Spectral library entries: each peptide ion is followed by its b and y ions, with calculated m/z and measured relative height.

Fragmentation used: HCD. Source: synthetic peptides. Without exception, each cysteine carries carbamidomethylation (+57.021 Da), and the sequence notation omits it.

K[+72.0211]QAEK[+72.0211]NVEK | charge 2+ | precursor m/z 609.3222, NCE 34
147.113 / 19 (y1)
276.155 / 10 (y2)
329.182 / 35 (b2)
400.219 / 12 (b3)
471.748 / 1 (b7++)
489.267 / 12 (y4)
529.262 / 8 (b4)
689.383 / 19 (y5)
729.378 / 6 (b5)
818.425 / 17 (y6)
843.421 / 9 (b6)
889.463 / 100 (y7)
942.489 / 3 (b7)
1017.521 / 21 (y8)
1071.532 / 1 (b8)

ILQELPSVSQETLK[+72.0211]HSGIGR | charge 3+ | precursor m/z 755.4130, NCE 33
175.119 / 4 (y1)
227.175 / 15 (b2)
232.140 / 10 (y2)
313.672 / 1 (y6++)
345.224 / 2 (y3)
355.234 / 12 (b3)
402.246 / 9 (y4)
413.730 / 1 (y7++)
470.272 / 1 (y8++)
484.277 / 21 (b4)
489.278 / 21 (y5)
520.796 / 2 (y9++)
585.317 / 2 (y10++)
597.361 / 3 (b5)
626.337 / 33 (y6)
649.347 / 1 (y11++)
692.863 / 17 (y12++)
742.397 / 10 (y13++)
785.913 / 13 (y14++)
826.453 / 25 (y7)
834.439 / 100 (y15++)
890.981 / 17 (y16++)
939.537 / 12 (y8)
955.503 / 6 (y17++)
1019.532 / 2 (y18++)
1040.585 / 22 (y9)
1076.074 / 1 (y19++)
1169.627 / 19 (y10)
1297.686 / 11 (y11)
1384.718 / 31 (y12)
1483.786 / 4 (y13)
1570.818 / 6 (y14)
1667.871 / 10 (y15)
1780.955 / 1 (y16)

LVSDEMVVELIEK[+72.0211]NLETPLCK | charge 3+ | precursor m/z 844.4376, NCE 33
147.113 / 100 (y1)
213.160 / 49 (b2)
300.192 / 8 (b3)
415.219 / 10 (b4)
544.261 / 8 (b5)
675.302 / 38 (b6)
747.371 / 6 (y6)
774.370 / 49 (b7)
829.937 / 25 (y13++)
873.439 / 15 (b8)
1002.481 / 32 (b9)
1115.565 / 12 (b10)
1228.649 / 7 (b11)

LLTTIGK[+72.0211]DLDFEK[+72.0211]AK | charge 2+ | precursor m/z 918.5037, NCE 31
147.113 / 39 (y1)
218.150 / 18 (y2)
227.175 / 72 (b2)
328.223 / 26 (b3)
400.250 / 3 (b7++)
418.266 / 35 (y3)
429.271 / 11 (b4)
514.305 / 1 (b9++)
519.261 / 2 (y8++)
542.355 / 3 (b5)
547.309 / 37 (y4)
619.319 / 4 (y9++)
647.830 / 3 (y10++)
694.377 / 36 (y5)
704.372 / 12 (y11++)
754.896 / 1 (y12++)
805.420 / 5 (y13++)
809.404 / 30 (y6)
914.519 / 1 (b8)
922.488 / 28 (y7)
1037.515 / 52 (y8)
1142.630 / 5 (b10)
1237.631 / 16 (y9)
1289.699 / 1 (b11)
1294.652 / 100 (y10)
1407.737 / 31 (y11)
1508.784 / 22 (y12)
1609.832 / 8 (y13)

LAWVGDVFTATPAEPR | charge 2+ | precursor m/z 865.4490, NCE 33
175.119 / 10 (y1)
185.128 / 9 (b2)
272.172 / 48 (y2)
371.208 / 38 (b3)
401.214 / 3 (y3)
470.276 / 6 (b4)
472.251 / 2 (y4)
527.298 / 2 (b5)
569.304 / 40 (y5)
642.325 / 6 (b6)
670.352 / 19 (y6)
741.389 / 24 (y7)
741.393 / 24 (b7)
842.437 / 38 (y8)
989.505 / 77 (y9)
989.509 / 77 (b9)
1088.573 / 30 (y10)
1203.600 / 19 (y11)
1260.622 / 100 (y12)
1359.690 / 35 (y13)
1545.770 / 3 (y14)

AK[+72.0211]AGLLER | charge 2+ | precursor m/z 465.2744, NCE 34
175.119 / 13 (y1)
272.160 / 18 (b2)
304.162 / 3 (y2)
343.198 / 4 (b3)
400.219 / 4 (b4)
417.246 / 5 (y3)
429.756 / 3 (y7++)
513.303 / 1 (b5)
530.330 / 3 (y4)
587.351 / 35 (y5)
658.388 / 100 (y6)
858.504 / 3 (y7)

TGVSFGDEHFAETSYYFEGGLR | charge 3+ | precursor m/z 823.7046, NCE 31
159.076 / 61 (b2)
258.145 / 51 (b3)
266.148 / 20 (y5++)
288.203 / 10 (y2)
402.246 / 25 (y4)
465.701 / 22 (b9++)
531.289 / 33 (y5)
678.357 / 100 (y6)
841.420 / 53 (y7)
1062.969 / 87 (y18++)
1091.516 / 67 (y9)
1106.484 / 58 (y19++)
1321.606 / 36 (y11)
1539.711 / 36 (y13)

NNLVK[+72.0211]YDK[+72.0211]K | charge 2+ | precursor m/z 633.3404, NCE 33
147.113 / 14 (y1)
229.093 / 96 (b2)
342.177 / 60 (b3)
347.229 / 65 (y2)
413.221 / 2 (y5++)
441.246 / 7 (b4)
462.256 / 27 (y3)
462.755 / 3 (y6++)
519.297 / 2 (y7++)
625.319 / 58 (y4)
825.435 / 100 (y5)
924.504 / 74 (y6)
1037.588 / 28 (y7)